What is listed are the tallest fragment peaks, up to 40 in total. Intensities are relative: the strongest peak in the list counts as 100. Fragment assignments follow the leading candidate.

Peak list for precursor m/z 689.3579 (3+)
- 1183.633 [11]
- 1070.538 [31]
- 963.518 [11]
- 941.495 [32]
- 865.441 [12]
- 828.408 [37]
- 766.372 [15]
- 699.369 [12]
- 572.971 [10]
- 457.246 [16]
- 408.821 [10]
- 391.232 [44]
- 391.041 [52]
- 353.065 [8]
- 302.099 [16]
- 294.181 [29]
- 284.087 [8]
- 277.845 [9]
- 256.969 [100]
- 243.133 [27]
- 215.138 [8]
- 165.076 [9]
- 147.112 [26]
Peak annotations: [(147.11, "y(1)"), (294.18, "y(2)"), (457.25, "y(3)"), (699.37, "y(5)"), (828.41, "y(6)"), (941.50, "y(7)"), (1070.54, "y(8)"), (766.37, "b(7)-H2O"), (865.44, "b(8)-H2O"), (215.14, "int(LE-CO)"), (243.13, "int(LE)")]
Potential peptides:
1. EKNPDLSVLELEELYFK (90%)
Formula: C95H148N20O31 | Share of listed intensity explained: 46% | Bonds covered: 7 of 16 | Protein: Protein CMS1 (CMS1, Q07897) | Residues: 116-132 | Taxon: Saccharomyces cerevisiae | Neutral mass: 2065.052 Da | Residues whose order the peaks leave open: E1-L9, E13-L14

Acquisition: Source species: Saccharomyces cerevisiae. Experimental condition: strain: BY4741; material: cells; genotype: MAK3-protein A tagged; treatment: bait Mak3p (NatC); extract: IgG affinity purification of translating ribosomes (sel-TRAP). Peptides were produced with trypsin as the protease. MS instrument: Q Exactive | fragmentation: HCD.